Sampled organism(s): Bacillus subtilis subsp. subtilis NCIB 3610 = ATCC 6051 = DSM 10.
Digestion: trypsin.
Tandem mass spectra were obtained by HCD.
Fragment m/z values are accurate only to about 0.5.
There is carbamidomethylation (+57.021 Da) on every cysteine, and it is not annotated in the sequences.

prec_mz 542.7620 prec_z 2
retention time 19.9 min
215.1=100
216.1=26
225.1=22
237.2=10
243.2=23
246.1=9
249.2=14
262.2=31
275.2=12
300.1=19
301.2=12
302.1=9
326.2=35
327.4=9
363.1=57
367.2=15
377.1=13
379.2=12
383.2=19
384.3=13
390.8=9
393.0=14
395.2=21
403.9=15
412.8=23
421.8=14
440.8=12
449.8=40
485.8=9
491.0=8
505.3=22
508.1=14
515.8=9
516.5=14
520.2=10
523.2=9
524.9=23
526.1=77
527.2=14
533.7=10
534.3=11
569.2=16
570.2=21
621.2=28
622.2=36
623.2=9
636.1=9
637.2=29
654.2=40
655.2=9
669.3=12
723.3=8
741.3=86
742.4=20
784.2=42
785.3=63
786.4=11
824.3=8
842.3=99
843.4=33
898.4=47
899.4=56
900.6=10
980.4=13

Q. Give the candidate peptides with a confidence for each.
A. ELTSQYTDK - secure, 99%

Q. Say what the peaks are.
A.
262.2	y2 +DK
363.1	y3 +T
526.1	y4 +Y
654.2	y5 +Q
741.3	y6 +S
842.3	y7 +T
421.8	y7^2
243.2	b2 +EL
637.2	y5-NH3
723.3	y6-H2O
824.3	y7-H2O
225.1	b2-H2O
326.2	b3-H2O
215.1	a2
533.7	precursor-H2O^2
527.2	y4 M+1
655.2	y5 M+1
742.4	y6 M+1
843.4	y7 M+1